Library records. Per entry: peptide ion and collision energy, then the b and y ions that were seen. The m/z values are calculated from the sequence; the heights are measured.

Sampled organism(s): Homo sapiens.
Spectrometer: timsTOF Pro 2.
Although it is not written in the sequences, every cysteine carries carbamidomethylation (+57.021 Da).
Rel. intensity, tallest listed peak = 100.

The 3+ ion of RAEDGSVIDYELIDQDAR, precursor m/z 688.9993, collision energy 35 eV
246.156 17 y2
265.122 16 b5^2+
358.172 18 b7^2+
361.183 11 y3
414.714 21 b8^2+
415.722 1 y7^2+
472.215 29 b4
472.228 33 b9^2+
489.242 29 y4
529.237 31 b5
553.759 29 b10^2+
604.269 100 y5
616.269 61 b6
618.281 18 b11^2+
675.830 17 y11^2+
715.337 100 b7
717.353 84 y6
828.421 18 b8
830.437 42 y7
943.448 26 b9
959.479 18 y8
1106.511 15 b10
1122.543 15 y9
1235.554 10 b11
1237.570 22 y10
1348.638 18 b12
1350.654 28 y11

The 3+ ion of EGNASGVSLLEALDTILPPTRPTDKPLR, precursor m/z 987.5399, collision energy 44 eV
301.114 22 b3
372.151 37 b4
385.256 19 y3
459.183 19 b5
513.351 41 y4
516.205 17 b6
590.844 30 y10^2+
615.273 73 b7
628.378 31 y5
639.370 80 y11^2+
695.912 12 y12^2+
702.305 20 b8
752.454 40 y13^2+
802.978 41 y14^2+
815.389 35 b9
826.478 49 y7
860.491 51 y15^2+
917.033 62 y16^2+
928.473 20 b10
952.552 47 y17^2+
982.579 22 y8
1017.073 34 y18^2+
1057.516 24 b11
1073.615 97 y19^2+
1128.553 16 b12
1130.157 47 y20^2+
1173.673 100 y21^2+
1223.207 18 y22^2+
1251.718 45 y23^2+
1277.732 13 y11
1295.234 27 y24^2+
1330.753 18 y25^2+
1457.712 21 b15
1503.901 6 y13
1683.880 10 b17

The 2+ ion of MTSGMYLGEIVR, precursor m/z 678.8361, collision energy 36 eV
233.095 48 b2
377.149 51 b4
387.271 86 y3
508.189 40 b5
516.314 44 y4
573.336 100 y5
671.253 30 b6
686.420 32 y6
849.483 91 y7
980.523 34 y8
1037.545 43 y9
1124.577 38 y10
1225.625 16 y11

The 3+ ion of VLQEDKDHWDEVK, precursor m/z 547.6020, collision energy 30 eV
375.224 25 y3
490.251 50 y4
586.273 44 y9^2+
650.794 53 y10^2+
676.330 25 y5
698.312 65 b11^2+
714.823 100 y11^2+
771.365 31 y12^2+
813.389 19 y6
828.410 28 b7
928.416 23 y7
965.469 12 b8
1171.538 18 y9
1300.580 26 y10

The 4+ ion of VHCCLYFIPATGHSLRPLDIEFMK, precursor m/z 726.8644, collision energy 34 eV
425.222 59 y3
490.710 16 b7^2+
547.252 47 b8^2+
554.264 43 y4
557.196 49 b4
670.280 49 b5
771.909 46 y13^2+
822.432 73 y14^2+
833.343 87 b6
857.951 100 y15^2+
906.477 71 y16^2+
963.019 52 y17^2+
980.412 50 b7
992.512 5 y8
1005.495 24 b17^2+
1093.496 38 b8
1240.614 15 b21^2+

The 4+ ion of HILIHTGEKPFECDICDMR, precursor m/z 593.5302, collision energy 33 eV
306.159 11 y2
307.692 75 b5^2+
364.234 46 b3
421.186 40 y3
451.248 43 b8^2+
477.318 62 b4
485.183 45 y7^2+
515.296 41 b9^2+
581.217 100 y4
637.356 39 b11^2+
694.301 53 y5
715.425 43 b6
809.328 52 y6
969.359 79 y7
1098.401 30 y8

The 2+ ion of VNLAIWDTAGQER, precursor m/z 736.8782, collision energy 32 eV
214.119 36 b2
304.162 17 y2
327.203 21 b3
398.240 80 b4
432.220 30 y3
489.242 53 y4
511.324 47 b5
560.279 54 y5
661.326 40 y6
697.403 16 b6
776.353 58 y7
812.430 55 b7
913.478 23 b8
962.433 100 y8
984.515 27 b9
1041.536 29 b10
1075.517 45 y9
1146.554 10 y10
1169.595 2 b11
1259.638 14 y11
1298.638 17 b12